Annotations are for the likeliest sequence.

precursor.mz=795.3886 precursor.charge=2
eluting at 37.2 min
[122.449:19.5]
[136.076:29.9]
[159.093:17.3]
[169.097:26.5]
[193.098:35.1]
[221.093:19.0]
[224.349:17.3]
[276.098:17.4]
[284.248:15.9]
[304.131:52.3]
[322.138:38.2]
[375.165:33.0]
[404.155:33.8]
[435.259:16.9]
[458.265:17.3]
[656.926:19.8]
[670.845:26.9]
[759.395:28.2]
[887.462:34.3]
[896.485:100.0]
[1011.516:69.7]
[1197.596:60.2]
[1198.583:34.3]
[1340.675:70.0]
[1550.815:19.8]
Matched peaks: 896.485 = y8 | 1011.516 = y9 | 1197.596 = y10 | 221.093 = b2 | 322.138 = b3 | 304.131 = b3-H2O | 375.165 = b4-H2O | 193.098 = a2 | 136.076 = Y immonium | 159.093 = W immonium
Peptide candidates:
1) GYTAWDPTSFAFVK - fairly high, 90%
Calculated monoisotopic mass: 1588.7562 Da | Bond coverage: 5 of 13 | From protein: Glutamine synthetase type III (CPZ25_011230, A0A4P9C8H7) | Location: 133-146 | Species: Eubacterium maltosivorans | Observed mass: 1588.763 Da | Order not fixed by the main ion series: G1-Y2, P7-K14

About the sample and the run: Sample from Eubacterium maltosivorans. Sample details: material: cells; medium: basal medium with 2.5 g/L peptone and 2.5 g/L yeast extract; treatment: carnitine; dose: 20 mM; time: late exponential phase. Proteins were digested with trypsin. Spectra were recorded on Orbitrap Exploris 480 using HCD fragmentation.